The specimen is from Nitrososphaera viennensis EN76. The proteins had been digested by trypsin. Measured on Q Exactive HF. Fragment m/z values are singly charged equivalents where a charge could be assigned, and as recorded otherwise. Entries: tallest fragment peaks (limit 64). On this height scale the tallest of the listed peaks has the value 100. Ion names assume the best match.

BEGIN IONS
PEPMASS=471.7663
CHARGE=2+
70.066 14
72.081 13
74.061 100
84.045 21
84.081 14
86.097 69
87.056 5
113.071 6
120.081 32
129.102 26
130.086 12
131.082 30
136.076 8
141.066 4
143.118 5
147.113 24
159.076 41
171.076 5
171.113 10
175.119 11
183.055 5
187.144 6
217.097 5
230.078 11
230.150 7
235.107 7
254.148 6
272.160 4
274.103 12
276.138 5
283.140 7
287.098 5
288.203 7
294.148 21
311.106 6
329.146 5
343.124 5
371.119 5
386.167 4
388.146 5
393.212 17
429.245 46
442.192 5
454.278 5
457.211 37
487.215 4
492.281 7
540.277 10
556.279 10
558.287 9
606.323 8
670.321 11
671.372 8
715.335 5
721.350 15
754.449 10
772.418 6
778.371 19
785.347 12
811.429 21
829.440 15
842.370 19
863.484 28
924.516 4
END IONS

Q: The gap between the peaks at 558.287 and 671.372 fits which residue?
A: They sit 113.085 apart, and that matches leucine or isoleucine (L/I) (residue mass 113.084).

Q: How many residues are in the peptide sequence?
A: It has 9 residues.

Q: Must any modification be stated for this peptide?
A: No, nothing to report.

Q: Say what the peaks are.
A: y1 147.113; y4 429.245; y5 558.287; y6 671.372; y7 772.418; y8 829.440; b2 171.113; b3 272.160; y1-H2O 129.102; y1-NH3 130.086; y5-H2O 540.277; y8-H2O 811.429; b3-H2O 254.148; a2 143.118; internal PGQ 283.140; imm. P 70.066; imm. T 74.061; imm. E-H2O 84.045; imm. K-NH3 84.081; imm. L/I 86.097

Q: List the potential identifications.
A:
  LGTLEPGQK (0.99)

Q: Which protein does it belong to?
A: Multifunctional fusion protein (rpoA, A0A060HJ87), residues 105 to 113.